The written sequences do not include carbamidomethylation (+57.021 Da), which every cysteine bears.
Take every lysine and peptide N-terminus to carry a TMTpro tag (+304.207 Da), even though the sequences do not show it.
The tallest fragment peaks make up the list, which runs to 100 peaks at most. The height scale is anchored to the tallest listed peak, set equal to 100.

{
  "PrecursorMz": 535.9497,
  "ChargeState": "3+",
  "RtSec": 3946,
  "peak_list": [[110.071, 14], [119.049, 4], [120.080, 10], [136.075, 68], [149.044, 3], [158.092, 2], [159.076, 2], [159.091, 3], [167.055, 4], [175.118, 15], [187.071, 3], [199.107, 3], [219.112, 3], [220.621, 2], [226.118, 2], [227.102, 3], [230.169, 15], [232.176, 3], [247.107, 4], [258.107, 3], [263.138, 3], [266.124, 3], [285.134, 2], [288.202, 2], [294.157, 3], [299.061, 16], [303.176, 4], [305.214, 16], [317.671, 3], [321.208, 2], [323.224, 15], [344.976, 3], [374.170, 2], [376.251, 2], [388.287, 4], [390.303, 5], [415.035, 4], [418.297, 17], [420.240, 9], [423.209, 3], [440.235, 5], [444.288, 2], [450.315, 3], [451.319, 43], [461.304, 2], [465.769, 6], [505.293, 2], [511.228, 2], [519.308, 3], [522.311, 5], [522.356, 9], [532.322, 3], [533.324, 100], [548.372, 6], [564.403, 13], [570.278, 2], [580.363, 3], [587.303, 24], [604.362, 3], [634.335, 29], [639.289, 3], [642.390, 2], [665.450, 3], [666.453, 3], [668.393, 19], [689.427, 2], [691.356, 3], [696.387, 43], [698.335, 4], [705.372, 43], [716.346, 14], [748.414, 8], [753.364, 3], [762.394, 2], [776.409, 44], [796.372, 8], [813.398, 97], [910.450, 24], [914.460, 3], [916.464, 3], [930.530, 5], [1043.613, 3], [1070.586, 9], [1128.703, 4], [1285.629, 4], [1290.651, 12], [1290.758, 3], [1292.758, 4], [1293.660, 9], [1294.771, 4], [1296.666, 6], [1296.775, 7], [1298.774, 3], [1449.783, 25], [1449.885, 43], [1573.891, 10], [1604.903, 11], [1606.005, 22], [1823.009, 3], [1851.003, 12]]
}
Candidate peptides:
1. IDYPPEFHQR, probability 99%
Mods: only the fixed ones | Formula: C68[13C]7H109N17[15N]2O20 | Calculated mass: 1604.8272 Da | Share of listed intensity explained: 48% | Observed mass: 1604.827 Da | Residues whose order the peaks leave open: none
Fragment matches:
175.118 → y1 +R
303.176 → y2 +Q
440.235 → y3 +H
220.621 → y3++
587.303 → y4 +F
294.157 → y4++
716.346 → y5 +E
813.398 → y6 +P
910.450 → y7 +P
418.297 → b1 +I
533.324 → b2 +D
696.387 → b3 +Y
158.092 → y1-NH3
423.209 → y3-NH3
570.278 → y4-NH3
698.335 → y5-H2O
796.372 → y6-NH3
390.303 → a1
668.393 → a3
199.107 → PE-CO internal
227.102 → PE internal
266.124 → HQ internal
285.134 → FH internal
374.170 → PEF internal
511.228 → PEFH internal
639.289 → PEFHQ internal
110.071 → Imm-H
120.080 → Imm-F
136.075 → Imm-Y
305.214 → whole tag

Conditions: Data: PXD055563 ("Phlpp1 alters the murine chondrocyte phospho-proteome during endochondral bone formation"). Sampled organism(s): Mus musculus. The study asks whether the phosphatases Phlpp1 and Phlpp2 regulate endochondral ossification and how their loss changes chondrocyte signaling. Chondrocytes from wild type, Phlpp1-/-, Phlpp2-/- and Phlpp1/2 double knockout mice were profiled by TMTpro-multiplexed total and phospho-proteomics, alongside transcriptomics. Experimental condition: material: chondrocytes; extract: total protein (unenriched); fraction: 11. The protein sample was treated with trypsin for digestion. The spectra were recorded on Orbitrap Fusion Lumos.